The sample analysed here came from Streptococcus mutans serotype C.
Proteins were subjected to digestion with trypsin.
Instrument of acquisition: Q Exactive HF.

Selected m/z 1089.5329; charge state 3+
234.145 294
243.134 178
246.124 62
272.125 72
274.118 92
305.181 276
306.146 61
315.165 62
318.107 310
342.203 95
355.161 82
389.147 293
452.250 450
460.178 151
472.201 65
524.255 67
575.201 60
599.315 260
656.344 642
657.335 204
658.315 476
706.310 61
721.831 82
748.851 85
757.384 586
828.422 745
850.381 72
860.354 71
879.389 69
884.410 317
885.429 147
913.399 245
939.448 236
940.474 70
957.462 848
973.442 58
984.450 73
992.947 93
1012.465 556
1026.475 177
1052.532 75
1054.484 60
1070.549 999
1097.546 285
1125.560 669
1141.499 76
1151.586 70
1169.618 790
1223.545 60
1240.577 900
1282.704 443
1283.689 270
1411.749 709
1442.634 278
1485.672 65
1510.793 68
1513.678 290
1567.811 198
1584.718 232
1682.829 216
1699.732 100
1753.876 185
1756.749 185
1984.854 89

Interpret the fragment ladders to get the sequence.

Precursor m/z 1089.5329 at 3+ works out to 3265.577 Da neutral mass.

y series | from C-terminus | start H2O + H+ (19.018):
y2 234.145: +215.127 = a gap consistent with K + S
y3 305.181: +71.036 = A
y4 452.250: +147.069 = F
y5 599.315: +147.065 = F
y6 656.344: +57.029 = G
y7 757.384: +101.040 = T
y8 828.422: +71.038 = A
y9 957.462: +129.040 = E
y10 1070.549: +113.087 = L/I
y11 1169.618: +99.069 = V
y12 1282.704: +113.086 = L/I
y13 1411.749: +129.045 = E
Last y ion to MH+: 1854.84 = a gap, left open

Reading from the N-terminal end, the b series starts at a proton (1.007):
b ion 658.315: +657.308 = a gap, left open
b ion 884.410: +226.095 = a gap consistent with E + P
b ion 1012.465: +128.055 = Q
b ion 1125.560: +113.095 = L/I
b ion 1240.577: +115.017 = D
b ion 1442.634: +202.057 = a gap consistent with D + S
b ion 1513.678: +71.044 = A
b ion 1584.718: +71.040 = A
b ion 1699.732: +115.014 = D
b ion 1756.749: +57.017 = G
b ion 1984.854: +228.105 = a gap consistent with D + L/I, or E + V, or M + P, or N + N

b 1756.749 plus y 1411.749 differs from the neutral mass plus two protons by 99.09 = V

Putting the steps together: {657.308}{226.095}QLD{202.057}AADGVELVLEATGFFA{215.127}. This is not a full sequence. L stands for leucine or isoleucine, which have the same mass.

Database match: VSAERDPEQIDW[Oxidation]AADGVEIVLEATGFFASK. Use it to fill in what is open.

The gap of 657.308 is VSAERD, calculated 657.308.
The gap of 226.095 is PE, calculated 226.095.
The gap of 202.057 is W[Oxidation], calculated 202.074.
The gap of 215.127 is SK, calculated 215.127.
Peptide mass: 3265.578 Da (calculated).

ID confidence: 90%
Identified fragments: 234.145 (y2); 243.134 (internal-EI); 246.124 (internal-W[Oxidation]A-CO); 272.125 (internal-DGV); 274.118 (internal-W[Oxidation]A); 305.181 (y3); 306.146 (internal-TGF); 318.107 (internal-DW[Oxidation]); 342.203 (internal-VEI); 355.161 (internal-PEQ); 389.147 (internal-DW[Oxidation]A); 452.250 (y4); 460.178 (internal-DW[Oxidation]AA); 599.315 (y5); 656.344 (y6); 658.315 (b6); 721.831 (b12++); 757.384 (y7); 828.422 (y8); 850.381 (b15++); 884.410 (b8); 939.448 (y9-H2O); 957.462 (y9); 984.450 (b18-NH3++); 992.947 (b18++); 1012.465 (b9); 1052.532 (y10-H2O); 1070.549 (y10); 1125.560 (b10); 1169.618 (y11); 1223.545 (b11-NH3); 1240.577 (b11); 1282.704 (y12); 1411.749 (y13); 1442.634 (b12); 1510.793 (y14); 1513.678 (b13); 1567.811 (y15); 1584.718 (b14); 1699.732 (b15); 1753.876 (y17); 1756.749 (b16); 1984.854 (b18)